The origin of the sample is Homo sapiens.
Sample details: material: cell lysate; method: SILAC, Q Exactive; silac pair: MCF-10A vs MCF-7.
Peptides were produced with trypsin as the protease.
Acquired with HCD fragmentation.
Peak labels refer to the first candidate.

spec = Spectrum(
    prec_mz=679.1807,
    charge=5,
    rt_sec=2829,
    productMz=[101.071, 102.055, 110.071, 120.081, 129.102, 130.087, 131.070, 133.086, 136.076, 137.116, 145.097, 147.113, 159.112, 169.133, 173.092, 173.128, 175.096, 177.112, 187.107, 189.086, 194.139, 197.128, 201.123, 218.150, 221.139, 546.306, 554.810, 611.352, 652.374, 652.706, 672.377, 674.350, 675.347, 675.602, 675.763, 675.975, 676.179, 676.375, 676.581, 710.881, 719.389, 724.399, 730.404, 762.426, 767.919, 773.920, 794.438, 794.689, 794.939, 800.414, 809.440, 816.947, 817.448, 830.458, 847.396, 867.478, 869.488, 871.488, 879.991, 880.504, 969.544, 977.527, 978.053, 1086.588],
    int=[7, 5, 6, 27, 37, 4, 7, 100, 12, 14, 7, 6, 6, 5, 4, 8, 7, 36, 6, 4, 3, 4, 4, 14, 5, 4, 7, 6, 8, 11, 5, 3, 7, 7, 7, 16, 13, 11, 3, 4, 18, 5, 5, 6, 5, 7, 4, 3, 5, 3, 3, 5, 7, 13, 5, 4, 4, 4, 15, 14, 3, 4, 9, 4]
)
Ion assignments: 147.113 = y1 +K; 218.150 = y2 +A; 730.404 = y12++; 773.920 = y13++ +S; 830.458 = y14++ +L; 879.991 = y15++ +V; 978.053 = y17++ +PV; 652.374 = y17+++; 724.399 = y19+++ +TD; 554.810 = b9++; 611.352 = b10++ +I; 719.389 = b12++ +TD; 767.919 = b13++ +P; 817.448 = b14++ +V; 129.102 = y1-H2O; 130.087 = y1-NH3; 201.123 = y2-NH3; 871.488 = y15-NH3++; 969.544 = y17-NH3++; 710.881 = b12-NH3++; 101.071 = immonium Q; 102.055 = immonium E; 120.081 = immonium F; 136.076 = immonium Y; 652.706 = y17+++ 13C
Best candidate: KVKKYEQGFITDPVVLSPKDRVRDVFEAK [very likely]
Modified residues: none; Elemental formula: C155H251N41O44; Bond coverage: 10 of 28; From protein: Inosine-5'-monophosphate dehydrogenase 2 (IMPDH2, P12268); Residues: 106-134; Precursor neutral mass: 3390.867 Da; Order not shown by the fragments: K1-F9, T11-D12, P18-E27